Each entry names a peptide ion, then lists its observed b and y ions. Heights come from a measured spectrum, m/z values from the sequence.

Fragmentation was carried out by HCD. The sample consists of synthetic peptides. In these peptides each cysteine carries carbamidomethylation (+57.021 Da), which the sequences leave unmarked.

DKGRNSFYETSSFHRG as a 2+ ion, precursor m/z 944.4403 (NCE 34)
886.927|100.0 (y15++)
791.379|15.0 (y7)
1083.485|9.0 (y9)
920.422|7.0 (y8)
369.199|6.0 (y3)
822.879|6.0 (y14++)
457.252|5.0 (b4)
232.140|4.0 (y2)
690.332|4.0 (y6)
794.369|4.0 (y13++)
828.874|4.0 (b14++)
906.924|4.0 (b15++)
1097.501|4.0 (b9)
1317.586|4.0 (y11)
1431.629|4.0 (y12)
244.129|3.0 (b2)

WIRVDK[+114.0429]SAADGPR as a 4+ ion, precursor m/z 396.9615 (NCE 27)
329.193|100.0 (y3)
444.220|72.0 (y4)
515.257|44.0 (y5)
272.172|24.0 (y2)
586.294|13.0 (y6)
175.119|12.0 (y1)
673.326|9.0 (y7)
670.367|7.0 (b5)
165.100|4.0 (y3++)
456.272|4.0 (b3)
466.920|4.0 (y12+++)
535.791|3.0 (b8++)
136.589|2.0 (y2++)
222.614|2.0 (y4++)
258.132|2.0 (y5++)
300.171|2.0 (b2)
458.236|2.0 (y8++)
500.272|2.0 (b7++)
456.756|1.0 (b6++)

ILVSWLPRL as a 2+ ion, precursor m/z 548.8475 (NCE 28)
870.520|100.0 (y7)
771.451|93.0 (y6)
227.175|81.0 (b2)
684.419|72.0 (y5)
498.340|30.0 (y4)
385.256|21.0 (y3)
326.244|12.0 (b3)
983.604|12.0 (y8)
413.276|11.0 (b4)
435.763|6.0 (y7++)
132.102|3.0 (y1)
342.713|3.0 (y5++)
483.300|3.0 (b8++)
599.355|2.0 (b5)
288.203|1.0 (y2)
492.305|1.0 (y8++)
712.439|1.0 (b6)

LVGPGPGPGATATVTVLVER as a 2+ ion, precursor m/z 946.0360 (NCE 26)
839.960|100.0 (y18++)
811.449|67.0 (y17++)
734.412|31.0 (y15++)
1313.742|15.0 (y13)
762.923|10.0 (y16++)
1088.631|9.0 (y10)
1467.817|8.0 (y15)
889.494|6.0 (y19++)
1370.764|6.0 (y14)
578.330|5.0 (b7)
516.314|4.0 (y4)
716.430|4.0 (y6)
916.546|4.0 (y8)
1524.838|4.0 (y16)
424.255|3.0 (b5)
657.375|3.0 (y13++)
987.583|3.0 (y9)
304.162|2.0 (y2)
615.382|2.0 (y5)
815.499|2.0 (y7)
1159.668|2.0 (y11)

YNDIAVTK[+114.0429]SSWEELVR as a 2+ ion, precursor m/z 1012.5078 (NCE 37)
393.140|100.0 (b3)
1348.686|79.0 (y10)
1005.500|55.0 (y8)
1518.791|50.0 (y12)
1447.754|39.0 (y11)
278.114|31.0 (b2)
1247.638|27.0 (y9)
918.468|25.0 (y7)
175.119|23.0 (y1)
516.314|18.0 (y4)
831.436|13.0 (y6)
387.271|11.0 (y3)
645.357|8.0 (y5)
577.262|5.0 (b5)

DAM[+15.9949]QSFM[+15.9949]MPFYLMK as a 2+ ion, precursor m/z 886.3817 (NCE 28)
798.422|100.0 (y6)
1310.598|57.0 (y10)
334.107|49.0 (b3)
391.237|48.0 (y3)
278.153|45.0 (y2)
929.462|45.0 (y7)
1076.498|44.0 (y8)
1223.566|40.0 (y9)
147.113|39.0 (y1)
549.197|34.0 (b5)
793.350|31.0 (y12++)
462.165|25.0 (b4)
554.301|19.0 (y4)
701.369|15.0 (y5)
1438.657|13.0 (y11)
974.342|12.0 (b8)
187.071|9.0 (b2)
696.266|7.0 (b6)

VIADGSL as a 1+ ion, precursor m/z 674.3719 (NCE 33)
213.160|100.0 (b2)
219.134|29.0 (y2)
462.219|23.0 (y5)
276.155|19.0 (y3)
284.197|19.0 (b3)
399.224|15.0 (b4)
132.102|12.0 (y1)
391.182|9.0 (y4)
456.245|6.0 (b5)
543.277|6.0 (b6)
575.304|5.0 (y6)

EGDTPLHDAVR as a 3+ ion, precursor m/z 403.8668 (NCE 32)
299.159|100.0 (y5++)
597.310|81.0 (y5)
404.227|63.0 (y7++)
460.251|60.0 (y4)
345.224|33.0 (y3)
710.394|28.0 (y6)
355.701|26.0 (y6++)
175.119|22.0 (y1)
807.447|12.0 (y7)
454.751|11.0 (y8++)
274.187|6.0 (y2)
540.775|2.0 (y10++)
187.071|1.0 (b2)

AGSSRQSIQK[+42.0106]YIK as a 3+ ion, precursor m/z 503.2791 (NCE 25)
718.896|100.0 (y12++)
690.386|91.0 (y11++)
721.424|46.0 (y5)
646.870|20.0 (y10++)
593.366|14.0 (y4)
674.322|12.0 (b7)
129.066|11.0 (b2)
147.113|7.0 (y1)
624.820|7.0 (b11++)
834.508|6.0 (y6)
337.664|5.0 (b7++)
361.216|5.0 (y5++)
423.260|5.0 (y3)
543.289|5.0 (b10++)
787.406|5.0 (b8)
394.206|4.0 (b8++)
603.354|4.0 (y9++)
681.362|4.0 (b12++)
260.197|3.0 (y2)
216.098|2.0 (b3)
458.236|2.0 (b9++)
587.290|2.0 (b6)
921.540|2.0 (y7)

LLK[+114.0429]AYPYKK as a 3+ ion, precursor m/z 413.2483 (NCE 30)
535.324|100.0 (y4)
268.166|31.0 (y4++)
275.208|31.0 (y2)
769.424|27.0 (y6)
438.271|25.0 (y3)
227.175|18.0 (b2)
506.285|18.0 (y7++)
698.387|17.0 (y5)
147.113|16.0 (y1)
540.350|12.0 (b4)
562.827|10.0 (y8++)
469.313|7.0 (b3)
703.414|5.0 (b5)
235.160|2.0 (b3++)

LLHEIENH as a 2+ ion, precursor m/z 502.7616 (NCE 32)
389.678|100.0 (y6++)
156.077|37.0 (y1)
641.289|32.0 (y5)
778.348|22.0 (y6)
364.234|20.0 (b3)
512.246|20.0 (y4)
446.220|17.0 (y7++)
270.120|16.0 (y2)
493.277|13.0 (b4)
399.162|9.0 (y3)
227.175|4.0 (b2)
735.404|4.0 (b6)
606.361|3.0 (b5)
891.432|2.0 (y7)

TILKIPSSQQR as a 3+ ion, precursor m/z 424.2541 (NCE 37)
702.353|100.0 (y6)
815.437|19.0 (y7)
605.300|16.0 (y5)
518.268|13.0 (y4)
175.119|10.0 (y1)
215.139|10.0 (b2)
351.680|9.0 (y6++)
303.178|5.0 (y2)
431.236|5.0 (y3)
569.402|3.0 (b5)
328.223|2.0 (b3)
943.532|2.0 (y8)

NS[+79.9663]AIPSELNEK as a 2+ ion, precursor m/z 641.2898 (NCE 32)
816.410|100.0 (y7)
353.086|12.0 (b3)
390.198|7.0 (y3)
929.494|7.0 (y8)
282.049|6.0 (b2)
408.709|5.0 (y7++)
503.282|5.0 (y4)
719.357|4.0 (y6)
147.113|3.0 (y1)
632.325|3.0 (y5)
466.170|2.0 (b4)
1000.531|2.0 (y9)
276.155|1.0 (y2)